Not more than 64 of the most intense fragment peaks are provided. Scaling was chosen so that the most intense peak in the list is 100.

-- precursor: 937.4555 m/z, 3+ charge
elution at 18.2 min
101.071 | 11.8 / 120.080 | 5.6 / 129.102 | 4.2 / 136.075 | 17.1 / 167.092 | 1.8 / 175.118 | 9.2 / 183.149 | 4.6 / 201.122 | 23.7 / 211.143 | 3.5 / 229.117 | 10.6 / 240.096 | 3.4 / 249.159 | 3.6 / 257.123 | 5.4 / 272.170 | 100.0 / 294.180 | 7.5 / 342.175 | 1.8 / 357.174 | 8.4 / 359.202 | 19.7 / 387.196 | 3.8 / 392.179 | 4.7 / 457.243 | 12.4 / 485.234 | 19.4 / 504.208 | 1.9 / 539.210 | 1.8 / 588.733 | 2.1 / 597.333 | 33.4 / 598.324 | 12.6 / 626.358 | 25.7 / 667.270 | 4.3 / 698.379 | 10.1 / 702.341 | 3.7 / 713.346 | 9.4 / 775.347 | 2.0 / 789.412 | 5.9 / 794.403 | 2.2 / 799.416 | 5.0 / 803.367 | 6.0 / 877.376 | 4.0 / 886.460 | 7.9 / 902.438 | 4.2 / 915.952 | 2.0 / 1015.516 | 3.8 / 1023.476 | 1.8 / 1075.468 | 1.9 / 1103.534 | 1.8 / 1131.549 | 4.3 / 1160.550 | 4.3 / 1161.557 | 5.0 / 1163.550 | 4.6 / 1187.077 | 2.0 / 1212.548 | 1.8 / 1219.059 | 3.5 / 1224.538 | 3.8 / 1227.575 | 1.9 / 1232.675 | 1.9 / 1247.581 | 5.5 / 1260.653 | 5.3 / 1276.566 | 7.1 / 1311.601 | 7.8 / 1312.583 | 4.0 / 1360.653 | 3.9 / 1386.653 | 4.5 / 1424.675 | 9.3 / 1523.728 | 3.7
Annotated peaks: 175.12 (y1+ +R), 359.20 (y3+ +PS), 626.36 (y6+ +PGL), 789.41 (y7+ +Y), 1023.48 (y9+ +SM[+15.9949]), 1224.54 (y12+ +GGS), 1311.60 (y13+ +S), 1424.68 (y14+ +L), 1523.73 (y15+ +V), 915.95 (y17++ +H[+57.0215]I), 1163.55 (y21++), 1227.58 (y22++ +Q), 229.12 (b2+ +DL), 357.17 (b3+ +Q), 485.23 (b4+ +Q), 1386.65 (b11+), 342.18 (y3-NH3+), 1103.53 (y11-CH4SO+), 1219.06 (y22-NH3++), 201.12 (a2+), 101.07 (immonium Q), 120.08 (immonium F), 136.08 (immonium Y)
Top hit: DLQQGFYQH[+57.0215]IVLSGGSSM[+15.9949]YPGLPSR, probability 70%
Observed mass: 2809.345 Da

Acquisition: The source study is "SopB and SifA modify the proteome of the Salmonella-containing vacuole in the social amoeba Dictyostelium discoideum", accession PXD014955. Species listed for the study: Dictyostelium discoideum and Salmonella enterica subsp. enterica serovar Typhimurium str. 14028S. Sample details: fraction: gel slice 6. Proteins were cut into peptides with trypsin. MS2 spectra: HCD, acquired on Q Exactive.